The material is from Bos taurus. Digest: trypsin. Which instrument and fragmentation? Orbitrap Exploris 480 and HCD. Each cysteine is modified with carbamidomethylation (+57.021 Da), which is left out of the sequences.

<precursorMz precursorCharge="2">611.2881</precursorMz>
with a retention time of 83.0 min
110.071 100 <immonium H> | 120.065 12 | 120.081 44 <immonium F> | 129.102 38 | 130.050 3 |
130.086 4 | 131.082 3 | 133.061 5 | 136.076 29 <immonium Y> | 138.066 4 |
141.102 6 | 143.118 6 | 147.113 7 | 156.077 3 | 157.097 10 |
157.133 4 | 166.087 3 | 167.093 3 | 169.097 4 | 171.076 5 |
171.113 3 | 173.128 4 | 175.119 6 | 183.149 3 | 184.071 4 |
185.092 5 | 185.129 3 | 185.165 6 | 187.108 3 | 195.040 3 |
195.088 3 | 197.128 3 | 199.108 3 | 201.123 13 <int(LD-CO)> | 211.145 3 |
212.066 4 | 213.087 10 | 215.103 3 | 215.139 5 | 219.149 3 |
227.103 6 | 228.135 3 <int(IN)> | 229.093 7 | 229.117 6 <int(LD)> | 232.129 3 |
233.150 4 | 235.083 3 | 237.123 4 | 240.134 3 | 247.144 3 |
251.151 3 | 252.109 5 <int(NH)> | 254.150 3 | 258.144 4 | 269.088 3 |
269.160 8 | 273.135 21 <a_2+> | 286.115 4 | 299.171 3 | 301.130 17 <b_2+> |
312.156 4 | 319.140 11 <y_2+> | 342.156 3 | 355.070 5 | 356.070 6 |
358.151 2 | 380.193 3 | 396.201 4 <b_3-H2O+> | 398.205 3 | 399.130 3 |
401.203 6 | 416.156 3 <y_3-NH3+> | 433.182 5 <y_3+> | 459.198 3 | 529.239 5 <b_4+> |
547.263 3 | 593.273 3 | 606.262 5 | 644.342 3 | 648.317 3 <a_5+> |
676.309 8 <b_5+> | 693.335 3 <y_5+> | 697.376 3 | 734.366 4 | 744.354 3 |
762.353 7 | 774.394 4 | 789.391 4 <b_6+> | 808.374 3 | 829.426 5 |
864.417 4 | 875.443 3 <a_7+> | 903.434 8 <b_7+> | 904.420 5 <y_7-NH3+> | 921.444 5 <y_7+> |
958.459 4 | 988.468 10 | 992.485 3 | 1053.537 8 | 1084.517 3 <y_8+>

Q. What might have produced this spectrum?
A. HYLDFINHY 99%

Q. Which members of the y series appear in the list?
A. y2, y3, y5, y7 and y8.

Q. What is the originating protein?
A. Cytoplasmic dynein 1 heavy chain 1 (DYNC1H1, E1BDX8), residues 3200 to 3208.

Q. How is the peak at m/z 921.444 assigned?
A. m/z 921.444 is identified as y_7+, representing the last 7 residues (LDFINHY), charge 1+.

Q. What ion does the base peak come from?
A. Ion immonium H is the peak at m/z 110.071: the immonium ion of histidine.